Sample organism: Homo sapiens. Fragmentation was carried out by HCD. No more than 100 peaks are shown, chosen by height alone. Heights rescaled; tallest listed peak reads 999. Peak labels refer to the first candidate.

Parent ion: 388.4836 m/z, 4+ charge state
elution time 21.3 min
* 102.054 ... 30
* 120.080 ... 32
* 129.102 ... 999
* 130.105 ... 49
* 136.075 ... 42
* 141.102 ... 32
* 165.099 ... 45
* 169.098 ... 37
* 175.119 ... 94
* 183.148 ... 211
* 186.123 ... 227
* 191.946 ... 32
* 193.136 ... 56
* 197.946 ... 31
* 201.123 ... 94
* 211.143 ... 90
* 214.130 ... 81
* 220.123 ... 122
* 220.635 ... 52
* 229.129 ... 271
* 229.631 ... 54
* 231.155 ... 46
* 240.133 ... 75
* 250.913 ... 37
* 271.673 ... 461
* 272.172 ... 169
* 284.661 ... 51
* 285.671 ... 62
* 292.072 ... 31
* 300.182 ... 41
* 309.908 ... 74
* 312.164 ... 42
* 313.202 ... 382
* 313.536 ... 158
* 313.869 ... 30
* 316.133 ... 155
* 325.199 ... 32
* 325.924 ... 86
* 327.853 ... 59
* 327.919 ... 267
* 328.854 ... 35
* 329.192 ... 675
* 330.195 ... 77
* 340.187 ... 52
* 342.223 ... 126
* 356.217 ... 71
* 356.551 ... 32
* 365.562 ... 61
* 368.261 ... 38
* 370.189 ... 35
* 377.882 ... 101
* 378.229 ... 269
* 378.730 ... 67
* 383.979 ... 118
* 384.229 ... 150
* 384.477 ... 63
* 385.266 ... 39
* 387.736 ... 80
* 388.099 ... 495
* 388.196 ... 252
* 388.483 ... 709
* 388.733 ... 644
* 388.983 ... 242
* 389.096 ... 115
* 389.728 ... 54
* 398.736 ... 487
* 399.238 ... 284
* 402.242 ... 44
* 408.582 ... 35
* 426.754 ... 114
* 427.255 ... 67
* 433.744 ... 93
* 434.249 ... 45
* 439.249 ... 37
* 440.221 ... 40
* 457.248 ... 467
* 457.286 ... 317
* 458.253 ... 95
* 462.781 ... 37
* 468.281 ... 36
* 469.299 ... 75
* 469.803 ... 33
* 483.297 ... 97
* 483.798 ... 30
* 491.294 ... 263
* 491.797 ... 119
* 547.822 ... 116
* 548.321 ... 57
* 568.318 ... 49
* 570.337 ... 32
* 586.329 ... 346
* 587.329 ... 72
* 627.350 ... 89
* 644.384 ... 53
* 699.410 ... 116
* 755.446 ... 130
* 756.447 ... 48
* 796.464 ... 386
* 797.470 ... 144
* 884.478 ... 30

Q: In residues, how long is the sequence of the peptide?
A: It has 14 residues.

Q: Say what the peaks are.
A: 175.119 y1 +R | 329.192 y3 +GP | 165.099 y3++ | 457.286 y4 +K | 586.329 y5 +E | 699.410 y6 +I | 796.464 y7 +P | 398.736 y7++ | 462.781 y8++ +K | 491.294 y9++ +G | 365.562 y10+++ +I | 214.130 b2 +RG | 342.223 b3 +K | 457.248 b4 +D | 229.129 b4++ | 570.337 b5 +I | 285.671 b5++ | 627.350 b6 +G | 755.446 b7 +K | 378.229 b7++ | 426.754 b8++ +P | 483.297 b9++ +I | 547.822 b10++ +E | 312.164 y3-NH3 | 220.635 y4-NH3++ | 568.318 y5-H2O | 284.661 y5-H2O++ | 325.199 b3-NH3 | 440.221 b4-NH3 | 220.123 b4-H2O++ | 383.979 parent-H2O++++ | 384.229 parent-NH3++++ | 388.483 parent++++ | 183.148 internal PI-CO | 186.123 internal GK | 211.143 internal PI | 340.187 internal PIE | 468.281 internal KPIE | 102.054 imm. E | 229.631 b4++ 13C | 330.195 y3 13C | 378.730 b7++ 13C | 384.477 parent-NH3++++ 13C | 388.733 parent++++ 13C | 388.983 parent++++ 13C2 | 399.238 y7++ 13C | 427.255 b8++ 13C | 458.253 b4 13C | 483.798 b9++ 13C | 491.797 y9++ 13C | 548.321 b10++ 13C | 587.329 y5 13C | 756.447 b7 13C | 797.470 y7 13C

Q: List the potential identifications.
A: RGKDIGKPIEKGPR
Posterior probability: 0.99
Alternatives: n/a